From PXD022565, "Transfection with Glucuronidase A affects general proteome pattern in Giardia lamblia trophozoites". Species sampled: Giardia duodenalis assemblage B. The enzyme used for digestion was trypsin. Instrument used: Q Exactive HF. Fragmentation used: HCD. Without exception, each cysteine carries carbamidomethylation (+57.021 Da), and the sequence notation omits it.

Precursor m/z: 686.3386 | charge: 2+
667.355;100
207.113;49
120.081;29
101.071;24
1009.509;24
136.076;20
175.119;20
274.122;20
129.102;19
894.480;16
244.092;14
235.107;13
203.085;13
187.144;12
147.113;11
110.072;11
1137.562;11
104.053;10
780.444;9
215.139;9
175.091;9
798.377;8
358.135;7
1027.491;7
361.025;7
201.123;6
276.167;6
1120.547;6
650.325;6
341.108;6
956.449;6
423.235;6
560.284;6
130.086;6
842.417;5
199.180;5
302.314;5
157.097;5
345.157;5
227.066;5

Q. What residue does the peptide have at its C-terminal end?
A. Arginine, symbol R.

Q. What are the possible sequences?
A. {"SFQDNIPFFTR": "very high, 99%"}

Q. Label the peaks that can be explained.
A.
ion	m/z
y1	175.119
y2	276.167
y3	423.235
y5	667.355
y6	780.444
y7	894.480
y8	1009.509
y9	1137.562
b2	235.107
y5-NH3	650.325
y9-NH3	1120.547
y9-H2O++	560.284
b3-H2O	345.157
a2	207.113
int(QD)	244.092
int(QDN)	358.135
immonium Q	101.071
immonium F	120.081

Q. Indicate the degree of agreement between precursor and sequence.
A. Calculated m/z: 686.3382; error: +0.5 ppm.